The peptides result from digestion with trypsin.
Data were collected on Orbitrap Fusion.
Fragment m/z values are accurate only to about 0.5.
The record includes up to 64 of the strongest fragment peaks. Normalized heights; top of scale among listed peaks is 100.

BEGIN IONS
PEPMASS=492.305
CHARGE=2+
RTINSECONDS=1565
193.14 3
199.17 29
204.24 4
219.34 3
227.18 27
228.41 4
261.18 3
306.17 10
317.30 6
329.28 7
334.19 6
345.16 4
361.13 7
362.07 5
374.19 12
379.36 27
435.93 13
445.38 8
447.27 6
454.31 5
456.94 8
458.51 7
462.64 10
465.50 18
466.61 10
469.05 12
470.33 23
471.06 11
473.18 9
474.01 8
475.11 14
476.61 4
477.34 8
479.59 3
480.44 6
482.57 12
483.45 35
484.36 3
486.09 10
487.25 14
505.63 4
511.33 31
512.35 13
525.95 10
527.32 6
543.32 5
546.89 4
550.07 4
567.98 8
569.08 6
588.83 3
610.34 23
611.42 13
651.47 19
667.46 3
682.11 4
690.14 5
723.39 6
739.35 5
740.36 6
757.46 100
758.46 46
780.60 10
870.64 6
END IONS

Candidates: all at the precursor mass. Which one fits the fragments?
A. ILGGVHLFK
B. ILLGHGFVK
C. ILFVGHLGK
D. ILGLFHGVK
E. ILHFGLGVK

Choice C (ILFVGHLGK).

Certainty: 99%
Peak identities: 757.46 [y7] | 758.46 [y7 isotope] | 483.45 [precursor-H2O^2+] | 511.33 [y5] | 199.17 [a2] | 379.36 [y7^2+] | 227.18 [b2] | 610.34 [y6] | 435.93 [y8^2+] | 374.19 [b3] | 306.17 [y6^2+] | 780.60 [b7] | 473.18 [b4] | 445.38 [a4] | 870.64 [y8] | 740.36 [y7-NH3] | 317.30 [y3] | 454.31 [y4] | 204.24 [y2] | 667.46 [b6]